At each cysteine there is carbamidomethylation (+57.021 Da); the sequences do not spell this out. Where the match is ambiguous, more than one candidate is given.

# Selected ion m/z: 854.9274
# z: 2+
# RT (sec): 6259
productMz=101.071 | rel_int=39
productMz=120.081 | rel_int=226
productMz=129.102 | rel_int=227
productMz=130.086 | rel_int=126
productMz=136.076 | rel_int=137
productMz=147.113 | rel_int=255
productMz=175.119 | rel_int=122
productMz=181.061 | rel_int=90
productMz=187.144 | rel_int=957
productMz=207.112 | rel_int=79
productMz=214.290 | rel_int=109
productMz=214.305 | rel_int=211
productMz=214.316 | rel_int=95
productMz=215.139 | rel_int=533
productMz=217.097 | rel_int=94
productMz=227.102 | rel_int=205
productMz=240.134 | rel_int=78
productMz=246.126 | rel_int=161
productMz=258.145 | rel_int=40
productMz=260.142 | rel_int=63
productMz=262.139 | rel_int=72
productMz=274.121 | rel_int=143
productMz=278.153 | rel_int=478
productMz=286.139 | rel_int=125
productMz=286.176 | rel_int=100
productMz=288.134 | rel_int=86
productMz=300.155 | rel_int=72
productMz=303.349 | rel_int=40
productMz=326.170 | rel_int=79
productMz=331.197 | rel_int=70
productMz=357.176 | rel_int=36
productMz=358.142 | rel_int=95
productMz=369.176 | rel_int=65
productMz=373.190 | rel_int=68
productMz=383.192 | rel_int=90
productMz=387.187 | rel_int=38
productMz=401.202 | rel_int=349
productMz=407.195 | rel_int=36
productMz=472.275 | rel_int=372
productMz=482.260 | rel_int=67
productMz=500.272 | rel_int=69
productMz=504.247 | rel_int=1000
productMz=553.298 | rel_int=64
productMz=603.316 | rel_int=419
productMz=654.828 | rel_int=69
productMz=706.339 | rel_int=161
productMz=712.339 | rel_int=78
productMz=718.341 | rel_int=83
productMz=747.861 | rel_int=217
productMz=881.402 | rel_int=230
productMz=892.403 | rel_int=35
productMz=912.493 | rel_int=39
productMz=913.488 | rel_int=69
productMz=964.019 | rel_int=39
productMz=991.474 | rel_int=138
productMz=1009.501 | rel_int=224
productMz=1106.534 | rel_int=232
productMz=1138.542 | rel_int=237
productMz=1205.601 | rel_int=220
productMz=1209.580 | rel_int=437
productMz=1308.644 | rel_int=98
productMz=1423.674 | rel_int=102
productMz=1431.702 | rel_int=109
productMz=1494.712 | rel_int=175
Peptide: none found
Measured neutral mass: 1707.840 Da

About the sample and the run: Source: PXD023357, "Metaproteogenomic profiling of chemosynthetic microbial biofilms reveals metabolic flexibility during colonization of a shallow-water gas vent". Recorded for this sample: organism: microbial mat metagenome (Epsilon- and Gammaproteobacteria); material: filamentous microbial biofilm; setting: shallow-water marine gas vent, about 3 m depth; extract: total protein, Laemmli buffer and urea, in-gel trypsin digest; method: label-free nanoLC-MS/MS, C18, Q Exactive HF, data-dependent acquisition. Proteolysis: trypsin.